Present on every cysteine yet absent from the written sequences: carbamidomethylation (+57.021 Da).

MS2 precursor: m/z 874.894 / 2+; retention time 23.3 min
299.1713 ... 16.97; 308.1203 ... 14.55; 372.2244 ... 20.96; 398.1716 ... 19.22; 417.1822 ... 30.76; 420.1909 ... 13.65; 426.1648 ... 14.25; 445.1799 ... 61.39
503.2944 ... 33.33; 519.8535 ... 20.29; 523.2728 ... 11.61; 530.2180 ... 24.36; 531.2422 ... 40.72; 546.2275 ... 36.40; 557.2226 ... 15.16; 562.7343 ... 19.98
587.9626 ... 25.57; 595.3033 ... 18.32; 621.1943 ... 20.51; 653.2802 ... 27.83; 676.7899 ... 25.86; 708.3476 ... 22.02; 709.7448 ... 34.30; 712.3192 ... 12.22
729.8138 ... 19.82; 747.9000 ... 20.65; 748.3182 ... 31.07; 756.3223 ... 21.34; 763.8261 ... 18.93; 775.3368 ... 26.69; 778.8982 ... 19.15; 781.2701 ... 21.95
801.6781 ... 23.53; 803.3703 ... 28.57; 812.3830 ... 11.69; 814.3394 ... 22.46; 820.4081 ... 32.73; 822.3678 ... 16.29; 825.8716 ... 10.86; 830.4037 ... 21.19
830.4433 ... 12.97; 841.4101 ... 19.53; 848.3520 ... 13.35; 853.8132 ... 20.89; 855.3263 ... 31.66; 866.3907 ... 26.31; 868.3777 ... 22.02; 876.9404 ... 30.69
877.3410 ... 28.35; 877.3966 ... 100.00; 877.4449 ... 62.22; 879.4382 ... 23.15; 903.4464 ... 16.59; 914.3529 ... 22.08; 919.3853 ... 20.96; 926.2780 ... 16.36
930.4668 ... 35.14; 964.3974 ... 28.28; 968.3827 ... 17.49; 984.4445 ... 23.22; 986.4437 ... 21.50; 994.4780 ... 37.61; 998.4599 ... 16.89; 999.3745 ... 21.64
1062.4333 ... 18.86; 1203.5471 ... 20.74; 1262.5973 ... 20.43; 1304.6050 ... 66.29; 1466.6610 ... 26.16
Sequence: GSHYTGNEDDAVNTIR
Probability correct: 90%
Next best: nothing close
Mods: none
Chemical formula: C71H109N23O29
Monoisotopic mass: 1747.7762 Da
Bond coverage: 4 of 15
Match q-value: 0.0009
Measured neutral mass: 1747.773 Da
Order taken from the database: G1-Y4, G6-E8, D9-V12, N13-R16
Ion assignments: 1304.6050 [y(12)] | 445.1799 [b(4)] | 546.2275 [b(5)] | 503.2944 [y(4)] | 417.1822 [a(4)] | 866.3907 [precursor-NH3(2+)] | 372.2244 [y(3)-NH3] | 1203.5471 [y(11)] | 903.4464 [y(8)]

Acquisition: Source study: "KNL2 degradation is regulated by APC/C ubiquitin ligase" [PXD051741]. The sample derives from Arabidopsis thaliana. Recorded for this sample: extract: IgG bead affinity purification, in-gel tryptic digest. The digestion used trypsin. Source instrument: maXis.